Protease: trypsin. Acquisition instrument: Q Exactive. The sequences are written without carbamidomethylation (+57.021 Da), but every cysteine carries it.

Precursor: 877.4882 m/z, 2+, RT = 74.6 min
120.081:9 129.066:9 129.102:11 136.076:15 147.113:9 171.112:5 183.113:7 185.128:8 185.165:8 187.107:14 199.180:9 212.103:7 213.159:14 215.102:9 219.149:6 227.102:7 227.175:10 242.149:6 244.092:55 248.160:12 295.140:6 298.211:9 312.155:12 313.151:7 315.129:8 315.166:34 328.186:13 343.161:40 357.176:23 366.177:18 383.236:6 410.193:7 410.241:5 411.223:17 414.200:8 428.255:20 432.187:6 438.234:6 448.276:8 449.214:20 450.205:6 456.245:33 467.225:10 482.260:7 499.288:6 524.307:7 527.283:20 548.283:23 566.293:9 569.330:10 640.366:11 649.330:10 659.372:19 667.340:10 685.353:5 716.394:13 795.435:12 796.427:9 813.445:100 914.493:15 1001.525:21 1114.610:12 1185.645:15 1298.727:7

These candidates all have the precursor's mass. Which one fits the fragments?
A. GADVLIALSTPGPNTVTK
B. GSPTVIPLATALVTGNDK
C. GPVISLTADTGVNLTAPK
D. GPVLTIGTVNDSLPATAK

Option A, GADVLIALSTPGPNTVTK. Matching b and y ions: 17 for A, 2 for B, 1 for C and 1 for D.

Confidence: 99%
Matched peaks: y1 = 147.11 | y2 = 248.16 | y4 = 448.28 | y6 = 659.37 | y7 = 716.39 | y8 = 813.45 | y9 = 914.49 | y10 = 1001.53 | y11 = 1114.61 | y12 = 1185.65 | y13 = 1298.73 | b2 = 129.07 | b3 = 244.09 | b4 = 343.16 | b5 = 456.25 | b6 = 569.33 | b7 = 640.37 | y1-H2O = 129.10 | y8-H2O = 795.44 | y8-NH3 = 796.43 | b5-H2O = 438.23 | a4 = 315.17 | internal-IA = 185.13 | internal-VL-CO = 185.17 | internal-DV-CO = 187.11 | internal-LI-CO = 199.18 | internal-PN = 212.10 | internal-VL = 213.16 | internal-DV = 215.10 | internal-LI = 227.18 | internal-PNT-H2O = 295.14 | internal-LIA = 298.21 | internal-PNT = 313.15 | internal-DVL = 328.19 | internal-PGPN = 366.18 | internal-PGPNT = 467.23 | internal-PGPNTV = 566.29